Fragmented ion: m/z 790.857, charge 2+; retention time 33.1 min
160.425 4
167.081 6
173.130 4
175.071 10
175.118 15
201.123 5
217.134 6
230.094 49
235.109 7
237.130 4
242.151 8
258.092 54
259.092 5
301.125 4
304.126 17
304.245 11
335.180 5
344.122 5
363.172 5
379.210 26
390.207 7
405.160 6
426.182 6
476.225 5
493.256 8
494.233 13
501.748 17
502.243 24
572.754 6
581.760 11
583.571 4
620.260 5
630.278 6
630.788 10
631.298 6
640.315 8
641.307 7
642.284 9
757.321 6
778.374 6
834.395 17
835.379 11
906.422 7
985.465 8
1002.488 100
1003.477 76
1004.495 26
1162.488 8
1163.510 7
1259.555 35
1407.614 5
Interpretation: SSFPC[Carbamidomethyl]PAGHFNGFR
Certainty: almost certain, 99%
Mods: carbamidomethylation on C5; Formula: C71H97N21O19S; Monoisotopic mass: 1579.6990 Da; Bond coverage: 10 of 13; Observed mass: 1579.699 Da; Termini: one end was not made by the enzyme; Residues the ladder does not order: P6-A7, G8-H9
Interpreted peaks:
- b2, 175.071
- y1, 175.118
- b3-H2O, 304.126
- y3, 379.210
- int FPC[Carbamidomethyl], 405.160
- int PC[Carbamidomethyl]PA, 426.182
- y4-NH3, 476.225
- y4, 493.256
- y9^2+, 501.748
- y10^2+, 581.760
- int PC[Carbamidomethyl]PAGH, 620.260
- b12^2+, 630.278
- y5, 640.315
- y7, 834.395
- y9-NH3, 985.465
- y9, 1002.488
- y11, 1259.555

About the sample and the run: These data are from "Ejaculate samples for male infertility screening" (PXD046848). This sample is of Homo sapiens origin. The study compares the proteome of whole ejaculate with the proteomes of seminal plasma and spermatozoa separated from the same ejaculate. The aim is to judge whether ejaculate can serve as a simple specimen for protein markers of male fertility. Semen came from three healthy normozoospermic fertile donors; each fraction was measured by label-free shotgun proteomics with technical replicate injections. Recorded for this sample: material: whole ejaculate; clinical group: healthy normozoospermic fertile. Proteins were subjected to digestion with trypsin. Instrument = Q Exactive HF.